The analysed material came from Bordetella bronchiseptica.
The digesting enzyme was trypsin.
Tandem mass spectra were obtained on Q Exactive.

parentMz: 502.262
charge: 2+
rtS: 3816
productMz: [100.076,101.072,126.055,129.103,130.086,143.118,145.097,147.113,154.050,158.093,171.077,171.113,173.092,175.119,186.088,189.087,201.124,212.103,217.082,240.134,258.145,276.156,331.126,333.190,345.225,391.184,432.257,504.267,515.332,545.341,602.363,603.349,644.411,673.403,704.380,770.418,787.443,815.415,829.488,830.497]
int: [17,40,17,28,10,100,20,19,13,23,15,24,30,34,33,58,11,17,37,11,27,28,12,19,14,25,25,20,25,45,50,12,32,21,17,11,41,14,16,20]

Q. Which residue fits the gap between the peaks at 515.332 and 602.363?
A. With a residue mass of 87.032, serine (S) matches the gap of 87.031.

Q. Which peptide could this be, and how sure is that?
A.
- SENASGLGIR	99%

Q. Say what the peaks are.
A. 189.087: a2 | 602.363: y6 | 787.443: y8 | 217.082: b2 | 175.119: y1 | 258.145: int(SGL) | 515.332: y5 | 158.093: y1-NH3 | 673.403: y7 | 345.225: y3 | 331.126: b3 | 240.134: int(SGL-H2O) | 770.418: y8-NH3
Looks chimeric with: ATGQVLVTGR/2 at m/z 501.29, with 173.092: b2 | 333.190: y3 | 432.257: y4 | 545.341: y5 | 644.411: y6 | 829.488: y8